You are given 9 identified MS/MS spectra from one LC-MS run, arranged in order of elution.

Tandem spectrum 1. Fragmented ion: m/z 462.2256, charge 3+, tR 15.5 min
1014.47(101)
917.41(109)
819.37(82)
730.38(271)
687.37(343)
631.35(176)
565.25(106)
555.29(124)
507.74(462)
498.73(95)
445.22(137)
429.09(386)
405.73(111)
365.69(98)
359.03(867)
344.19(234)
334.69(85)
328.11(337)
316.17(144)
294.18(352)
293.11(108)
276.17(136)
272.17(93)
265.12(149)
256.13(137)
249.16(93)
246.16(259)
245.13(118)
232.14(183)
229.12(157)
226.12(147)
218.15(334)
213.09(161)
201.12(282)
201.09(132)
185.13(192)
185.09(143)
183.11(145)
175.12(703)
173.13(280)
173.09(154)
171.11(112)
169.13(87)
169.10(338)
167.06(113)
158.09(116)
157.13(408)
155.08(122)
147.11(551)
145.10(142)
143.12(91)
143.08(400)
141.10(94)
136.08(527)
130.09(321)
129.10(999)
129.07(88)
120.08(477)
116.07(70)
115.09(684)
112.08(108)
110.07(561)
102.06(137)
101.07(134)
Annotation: imm. E at 102.06, a2 at 115.09, y1-H2O at 129.10, y1-NH3 at 130.09, b2 at 143.08, y1 at 147.11, y2-NH3 at 201.12, y2 at 218.15, int DPD at 328.11, y6++ at 344.19, y9-H2O++ at 498.73, y9++ at 507.74, y10++ at 565.25, y6 at 687.37, y8 at 917.41, y9 at 1014.47
Proposed peptide: AALDPDDPKDEAK
Posterior probability: 99%
Backbone bonds with an ion: 7 of 12

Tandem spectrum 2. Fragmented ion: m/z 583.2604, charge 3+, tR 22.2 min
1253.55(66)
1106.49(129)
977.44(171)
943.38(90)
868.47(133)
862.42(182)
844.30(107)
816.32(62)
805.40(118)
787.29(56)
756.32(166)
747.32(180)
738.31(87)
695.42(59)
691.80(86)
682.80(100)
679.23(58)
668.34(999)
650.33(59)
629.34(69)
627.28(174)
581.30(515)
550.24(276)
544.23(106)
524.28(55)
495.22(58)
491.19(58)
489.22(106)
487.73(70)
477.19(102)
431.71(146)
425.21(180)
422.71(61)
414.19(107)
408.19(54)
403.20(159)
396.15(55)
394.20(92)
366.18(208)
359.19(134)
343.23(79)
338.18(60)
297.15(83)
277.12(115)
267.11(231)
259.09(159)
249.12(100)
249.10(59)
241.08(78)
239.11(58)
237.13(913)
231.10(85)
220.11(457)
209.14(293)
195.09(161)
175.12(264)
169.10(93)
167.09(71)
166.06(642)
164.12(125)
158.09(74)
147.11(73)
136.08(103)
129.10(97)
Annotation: imm. Y at 136.08, y1-NH3 at 158.09, int GH-CO at 167.09, y1 at 175.12, int GH at 195.09, a2 at 209.14, int EE-CO at 231.10, b2 at 237.13, int HE-CO at 239.11, int EE-H2O at 241.08, int HE-H2O at 249.10, int EF-CO at 249.12, int EE at 259.09, int HE at 267.11, int EF at 277.12, y2 at 338.18, b3 at 366.18, y7-H2O++ at 394.20, int HEE at 396.15, y7++ at 403.20, y3-NH3 at 408.19, y8-H2O++ at 422.71, y3 at 425.21, y8++ at 431.71, y9++ at 489.22, b4 at 495.22, y4 at 524.28, y14+++ at 550.24, y5 at 581.30, y11++ at 627.28, y6-H2O at 650.33, y6 at 668.34, y12-H2O++ at 682.80, y12++ at 691.80, y13-H2O++ at 747.32, y13++ at 756.32, y7 at 805.40, y8 at 862.42, b8 at 943.38, y9 at 977.44, y10 at 1106.49, y11 at 1253.55
Proposed peptide: VHEEFEDGHSGVSYR
Posterior probability: 99%
Backbone bonds with an ion: 14 of 14

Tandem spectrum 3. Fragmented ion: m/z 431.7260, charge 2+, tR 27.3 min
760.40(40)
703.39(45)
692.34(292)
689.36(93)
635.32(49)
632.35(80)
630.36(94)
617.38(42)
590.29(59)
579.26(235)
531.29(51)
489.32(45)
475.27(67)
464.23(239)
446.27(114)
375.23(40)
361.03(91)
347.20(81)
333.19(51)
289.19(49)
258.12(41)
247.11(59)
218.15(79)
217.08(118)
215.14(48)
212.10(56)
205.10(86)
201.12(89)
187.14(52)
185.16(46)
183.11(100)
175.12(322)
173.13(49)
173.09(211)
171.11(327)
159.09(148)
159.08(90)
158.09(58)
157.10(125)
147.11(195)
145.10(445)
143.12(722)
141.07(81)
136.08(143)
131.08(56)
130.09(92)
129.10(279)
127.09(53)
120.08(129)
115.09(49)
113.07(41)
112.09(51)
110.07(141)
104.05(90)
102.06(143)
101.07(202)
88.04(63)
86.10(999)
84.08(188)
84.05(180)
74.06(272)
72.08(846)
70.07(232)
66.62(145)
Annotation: imm. V at 72.08, imm. L/I at 86.10, imm. D at 88.04, imm. M at 104.05, imm. R-NH3 at 112.09, int AS-CO at 131.08, int AS-H2O at 141.07, a2 at 143.12, y1-NH3 at 158.09, int AS at 159.08, b2 at 171.11, y1 at 175.12, y4 at 464.23, y5 at 579.26, y6 at 692.34
Proposed peptide: AVLDASMR
Posterior probability: 95%
Backbone bonds with an ion: 4 of 7

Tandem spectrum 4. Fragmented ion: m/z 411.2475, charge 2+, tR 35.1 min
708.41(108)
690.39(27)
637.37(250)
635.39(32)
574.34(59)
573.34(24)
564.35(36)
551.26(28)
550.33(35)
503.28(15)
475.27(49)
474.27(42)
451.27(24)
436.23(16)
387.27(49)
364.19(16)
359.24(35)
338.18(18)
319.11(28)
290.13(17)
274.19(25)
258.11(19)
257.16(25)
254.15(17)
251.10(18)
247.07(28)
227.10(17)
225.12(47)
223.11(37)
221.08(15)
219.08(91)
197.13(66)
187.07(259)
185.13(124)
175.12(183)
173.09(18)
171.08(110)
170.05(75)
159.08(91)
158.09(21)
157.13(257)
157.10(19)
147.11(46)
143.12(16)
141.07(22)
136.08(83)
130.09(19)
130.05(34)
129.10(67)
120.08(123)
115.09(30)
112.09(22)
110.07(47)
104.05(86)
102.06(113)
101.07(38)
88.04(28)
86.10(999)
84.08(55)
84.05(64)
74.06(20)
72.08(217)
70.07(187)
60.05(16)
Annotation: imm. S at 60.05, imm. V at 72.08, imm. L/I at 86.10, imm. R-NH3 at 112.09, imm. Y at 136.08, int AS-H2O at 141.07, a2 at 157.13, y1-NH3 at 158.09, int AS at 159.08, y1 at 175.12, b2 at 185.13, int SY-CO at 223.11, int SY at 251.10, b3-H2O at 254.15, y2-NH3 at 257.16, y2 at 274.19, int SYL at 364.19, y3 at 387.27, y4 at 550.33, y5 at 637.37, y6-H2O at 690.39, y6 at 708.41
Proposed peptide: LASYLVR
Posterior probability: 99%
Backbone bonds with an ion: 6 of 6
Probably mixed in: DAALLYR, 2+, precursor 411.23. Ions: b2 at 187.07, b3 at 258.11, y2 at 338.18, y3 at 451.27, y4 at 564.35, y5 at 635.39

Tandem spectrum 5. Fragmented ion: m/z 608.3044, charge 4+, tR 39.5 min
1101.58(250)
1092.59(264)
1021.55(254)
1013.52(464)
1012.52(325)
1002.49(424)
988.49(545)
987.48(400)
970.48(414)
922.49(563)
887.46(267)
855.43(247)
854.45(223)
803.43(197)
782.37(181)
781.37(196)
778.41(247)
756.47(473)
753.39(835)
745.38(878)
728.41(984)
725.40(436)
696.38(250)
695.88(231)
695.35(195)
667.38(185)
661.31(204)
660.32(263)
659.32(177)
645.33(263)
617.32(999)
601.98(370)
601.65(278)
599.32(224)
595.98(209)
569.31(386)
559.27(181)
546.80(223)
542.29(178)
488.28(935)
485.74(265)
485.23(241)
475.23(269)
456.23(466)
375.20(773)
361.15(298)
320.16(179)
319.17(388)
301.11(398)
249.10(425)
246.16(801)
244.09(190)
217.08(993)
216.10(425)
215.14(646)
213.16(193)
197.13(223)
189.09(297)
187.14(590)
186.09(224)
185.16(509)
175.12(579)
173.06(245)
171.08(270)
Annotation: y1 at 175.12, int GAG at 186.09, a2 at 187.14, b2-H2O at 197.13, b2 at 215.14, int DGA at 244.09, y2 at 246.16, int DGAG at 301.11, y3 at 375.20, b9-H2O++ at 485.74, y4 at 488.28, b10-H2O++ at 542.29, y5-H2O at 599.32, y5 at 617.32, y6 at 745.38, y7-H2O at 855.43, b9-H2O at 970.48, y9 at 987.48, b9 at 988.49, b10 at 1101.58
Proposed peptide: ITVDKDNTTIVDGAGGQQEIEAR
Posterior probability: 90%
Backbone bonds with an ion: 10 of 22

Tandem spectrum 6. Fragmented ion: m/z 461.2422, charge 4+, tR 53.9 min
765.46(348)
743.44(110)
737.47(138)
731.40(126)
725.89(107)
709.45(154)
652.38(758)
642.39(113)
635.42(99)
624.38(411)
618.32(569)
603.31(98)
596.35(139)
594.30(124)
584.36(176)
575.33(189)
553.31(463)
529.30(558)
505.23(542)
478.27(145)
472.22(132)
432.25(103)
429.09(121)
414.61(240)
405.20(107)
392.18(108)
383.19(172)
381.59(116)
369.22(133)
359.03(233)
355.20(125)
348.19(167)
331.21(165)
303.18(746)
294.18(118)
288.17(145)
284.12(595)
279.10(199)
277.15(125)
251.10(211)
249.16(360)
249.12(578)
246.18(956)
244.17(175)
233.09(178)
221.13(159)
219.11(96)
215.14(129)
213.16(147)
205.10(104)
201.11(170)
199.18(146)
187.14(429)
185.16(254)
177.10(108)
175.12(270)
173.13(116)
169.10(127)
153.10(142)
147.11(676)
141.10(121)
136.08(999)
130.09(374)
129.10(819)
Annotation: y1-H2O at 129.10, y1-NH3 at 130.09, imm. Y at 136.08, y1 at 147.11, y2 at 246.18, a2 at 249.16, b2 at 277.15, int PAD at 284.12, int PADV at 383.19, b3 at 392.18, y4 at 432.25, int DPMK at 472.22, y5 at 529.30, y6 at 642.39, y13++ at 725.89
Proposed peptide: LYDPMKDVHTLPADVK
Posterior probability: 99%
Backbone bonds with an ion: 7 of 15

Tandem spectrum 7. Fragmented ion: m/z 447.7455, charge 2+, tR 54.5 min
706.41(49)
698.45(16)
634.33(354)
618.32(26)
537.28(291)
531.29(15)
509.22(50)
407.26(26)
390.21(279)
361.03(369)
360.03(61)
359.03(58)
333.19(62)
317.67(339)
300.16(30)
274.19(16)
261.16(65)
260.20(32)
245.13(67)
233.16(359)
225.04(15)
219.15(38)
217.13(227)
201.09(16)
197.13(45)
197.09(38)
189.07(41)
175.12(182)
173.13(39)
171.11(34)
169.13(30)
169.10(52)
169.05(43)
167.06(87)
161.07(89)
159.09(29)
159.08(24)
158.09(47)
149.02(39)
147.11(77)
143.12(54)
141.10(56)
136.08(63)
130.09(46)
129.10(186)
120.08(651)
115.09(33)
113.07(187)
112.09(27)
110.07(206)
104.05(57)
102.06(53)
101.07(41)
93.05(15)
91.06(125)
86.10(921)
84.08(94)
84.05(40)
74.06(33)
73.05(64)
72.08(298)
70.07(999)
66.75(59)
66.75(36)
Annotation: imm. P at 70.07, imm. T at 74.06, imm. L/I at 86.10, imm. R-NH3 at 112.09, imm. F at 120.08, y1-NH3 at 158.09, int GT at 159.08, y1 at 175.12, int PF-CO at 217.13, a2 at 233.16, int PF at 245.13, b2 at 261.16, y6++ at 317.67, y3 at 333.19, y4 at 390.21, y5 at 537.28, y6 at 634.33
Proposed peptide: FLPFGTGR
Posterior probability: 99%
Backbone bonds with an ion: 5 of 7

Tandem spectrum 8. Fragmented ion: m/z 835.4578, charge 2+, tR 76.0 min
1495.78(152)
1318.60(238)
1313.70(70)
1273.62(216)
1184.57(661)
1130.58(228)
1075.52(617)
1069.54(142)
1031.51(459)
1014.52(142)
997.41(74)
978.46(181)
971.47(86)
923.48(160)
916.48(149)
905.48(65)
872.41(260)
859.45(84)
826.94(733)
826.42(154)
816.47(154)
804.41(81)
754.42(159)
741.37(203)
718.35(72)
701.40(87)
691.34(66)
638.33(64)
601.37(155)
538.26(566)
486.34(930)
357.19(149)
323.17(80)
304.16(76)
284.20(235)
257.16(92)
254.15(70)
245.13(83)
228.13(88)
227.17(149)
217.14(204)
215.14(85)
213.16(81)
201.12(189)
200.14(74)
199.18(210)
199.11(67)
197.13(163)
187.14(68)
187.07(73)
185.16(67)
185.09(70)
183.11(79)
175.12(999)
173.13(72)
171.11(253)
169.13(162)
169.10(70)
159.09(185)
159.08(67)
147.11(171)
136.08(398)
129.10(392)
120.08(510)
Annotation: imm. W at 159.09, y1 at 175.12, y2-NH3 at 257.16, b3 at 357.19, y4 at 486.34, y5 at 601.37, b6-NH3 at 638.33, b7 at 754.42, prec-NH3++ at 826.94, y7 at 916.48, b8-NH3 at 923.48, b9 at 1069.54, b10 at 1184.57, b13 at 1495.78
Proposed peptide: RAEAVQVWEDVLVR
Posterior probability: 90%
Backbone bonds with an ion: 5 of 13

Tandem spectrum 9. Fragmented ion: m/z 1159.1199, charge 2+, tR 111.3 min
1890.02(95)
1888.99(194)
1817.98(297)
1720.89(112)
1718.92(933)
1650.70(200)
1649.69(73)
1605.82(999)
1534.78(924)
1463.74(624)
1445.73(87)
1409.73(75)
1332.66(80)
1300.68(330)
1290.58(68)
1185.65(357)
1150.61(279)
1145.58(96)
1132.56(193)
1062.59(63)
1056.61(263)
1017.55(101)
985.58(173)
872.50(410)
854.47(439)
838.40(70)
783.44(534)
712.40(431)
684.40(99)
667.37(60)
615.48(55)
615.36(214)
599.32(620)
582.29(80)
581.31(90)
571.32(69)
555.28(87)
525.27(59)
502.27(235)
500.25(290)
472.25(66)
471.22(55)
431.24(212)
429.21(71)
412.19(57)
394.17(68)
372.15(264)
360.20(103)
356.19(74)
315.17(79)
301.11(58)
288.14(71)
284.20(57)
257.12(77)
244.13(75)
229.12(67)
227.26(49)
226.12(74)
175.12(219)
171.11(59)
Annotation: int AV at 171.11, y1 at 175.12, b2-H2O at 226.12, b2 at 244.13, int GQA at 257.12, int AVL at 284.20, int DGQ at 301.11, int GQAV at 356.19, y3 at 360.20, int DGQA at 372.15, b4-NH3 at 412.19, b4 at 429.21, y4 at 431.24, a5 at 472.25, b5 at 500.25, y5 at 502.27, a6 at 571.32, b6-H2O at 581.31, b6-NH3 at 582.29, b6 at 599.32, y6 at 615.36, a7 at 684.40, b7 at 712.40, b8 at 783.44, b9 at 854.47, y9 at 872.50, y10 at 985.58, b10 at 1017.55, y11 at 1056.61, b11 at 1132.56, prec-NH3++ at 1150.61, y12 at 1185.65, y13 at 1300.68, b13 at 1332.66, b14 at 1445.73, y14 at 1463.74, y15 at 1534.78, y16 at 1605.82, y17 at 1718.92, y18 at 1817.98
Proposed peptide: KDGQAVLAAYDEALGSLLAAANR
Posterior probability: 90%
Backbone bonds with an ion: 17 of 22

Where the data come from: Sample species: Myxococcus xanthus DK 1622. Cells lysed in 2% SLS at 95 °C, reduced (TCEP), alkylated (iodoacetamide), acetone precipitated, trypsin digested, C18 desalted; nanoLC C18 120 min gradient on Q Exactive Plus, data-dependent MS/MS, label-free quantification (iBAQ). Sample details: strain: DK1622 derivative. Digested with trypsin.